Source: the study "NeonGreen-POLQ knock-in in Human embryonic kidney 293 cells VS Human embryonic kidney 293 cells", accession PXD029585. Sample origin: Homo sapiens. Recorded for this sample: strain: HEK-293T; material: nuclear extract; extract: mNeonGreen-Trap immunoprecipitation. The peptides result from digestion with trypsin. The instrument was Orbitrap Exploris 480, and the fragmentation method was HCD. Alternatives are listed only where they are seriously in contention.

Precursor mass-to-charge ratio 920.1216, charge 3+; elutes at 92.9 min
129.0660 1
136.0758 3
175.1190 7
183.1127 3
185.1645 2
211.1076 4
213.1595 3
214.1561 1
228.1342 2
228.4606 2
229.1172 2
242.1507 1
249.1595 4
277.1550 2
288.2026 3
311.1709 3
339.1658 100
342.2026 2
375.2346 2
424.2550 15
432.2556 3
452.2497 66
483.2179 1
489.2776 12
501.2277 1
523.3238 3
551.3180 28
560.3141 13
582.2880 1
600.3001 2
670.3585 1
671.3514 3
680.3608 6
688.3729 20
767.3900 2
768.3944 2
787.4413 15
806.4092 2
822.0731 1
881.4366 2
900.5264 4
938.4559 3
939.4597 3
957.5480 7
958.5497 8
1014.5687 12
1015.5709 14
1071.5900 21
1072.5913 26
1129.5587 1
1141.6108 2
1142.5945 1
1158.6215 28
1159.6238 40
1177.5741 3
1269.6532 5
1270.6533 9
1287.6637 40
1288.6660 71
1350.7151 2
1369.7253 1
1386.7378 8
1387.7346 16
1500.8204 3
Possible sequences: {"YIQPWESEFIDSQRVWAEYALK": 0.60}
Neutral mass: 2757.343 Da
Fragment annotation:
mz,ion
1350.7151,y11
1177.5741,y19++
277.1550,b2 +YI
249.1595,a2
136.0758,imm Y